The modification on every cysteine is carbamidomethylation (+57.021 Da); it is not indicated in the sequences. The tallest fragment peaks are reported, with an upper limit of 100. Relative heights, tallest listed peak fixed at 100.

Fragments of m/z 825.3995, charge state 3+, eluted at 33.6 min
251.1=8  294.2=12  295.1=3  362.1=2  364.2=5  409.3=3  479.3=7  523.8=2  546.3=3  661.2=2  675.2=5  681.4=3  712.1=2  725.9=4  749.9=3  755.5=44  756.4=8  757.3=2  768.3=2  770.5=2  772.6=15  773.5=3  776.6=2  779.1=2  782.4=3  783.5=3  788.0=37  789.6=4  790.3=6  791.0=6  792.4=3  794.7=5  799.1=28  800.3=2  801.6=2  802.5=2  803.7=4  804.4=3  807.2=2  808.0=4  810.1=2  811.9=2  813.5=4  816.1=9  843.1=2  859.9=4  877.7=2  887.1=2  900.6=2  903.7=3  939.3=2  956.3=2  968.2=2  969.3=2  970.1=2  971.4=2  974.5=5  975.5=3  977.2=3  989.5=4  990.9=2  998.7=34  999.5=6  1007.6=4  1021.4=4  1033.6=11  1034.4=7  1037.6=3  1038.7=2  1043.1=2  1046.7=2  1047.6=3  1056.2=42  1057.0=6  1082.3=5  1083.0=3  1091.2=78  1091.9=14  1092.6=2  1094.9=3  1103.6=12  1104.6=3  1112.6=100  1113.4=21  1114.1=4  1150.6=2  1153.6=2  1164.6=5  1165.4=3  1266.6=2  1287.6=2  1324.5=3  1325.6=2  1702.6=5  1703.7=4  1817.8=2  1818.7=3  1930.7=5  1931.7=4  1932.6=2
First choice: IHIDPCVMALSTENHSFLN(deam)FK [very strong, 98%]
Modifications: deamidation on N19
Theoretical neutral mass: 2473.1770 Da
Precursor mass error: -0.1 ppm
Explained intensity: 52%
Backbone bonds with an ion: 13 of 20
Source protein: Methylcorrinoid:tetrahydrofolate methyltransferase (mtqA, P0DX08)
Organism: Eubacterium limosum
Order not fixed by the main ion series: P5-A9, S11-E13, N14-H15
Fragment ions:
251.1	b2
294.2	y2
364.2	b3
409.3	y3
479.3	b4
788.0	y20 3+
859.9	b15 2+
903.7	b16 2+
977.2	b17 2+
998.7	y17 2+
1007.6	y8
1033.6	b18 2+
1037.6	b9
1038.7	b9 isotope
1056.2	y18 2+
1091.2	b19 2+
1103.6	y19-H2O 2+
1112.6	y19 2+
1150.6	b10
1164.6	b20 2+
1324.5	y11
1325.6	y11 isotope

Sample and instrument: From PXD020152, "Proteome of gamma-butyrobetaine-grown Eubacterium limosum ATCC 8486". The biological material was derived from Eubacterium limosum. Proteins were proteolysed with trypsin. The mass spectrometer was Orbitrap Fusion. Expect fragment mass errors of up to 0.5 m/z.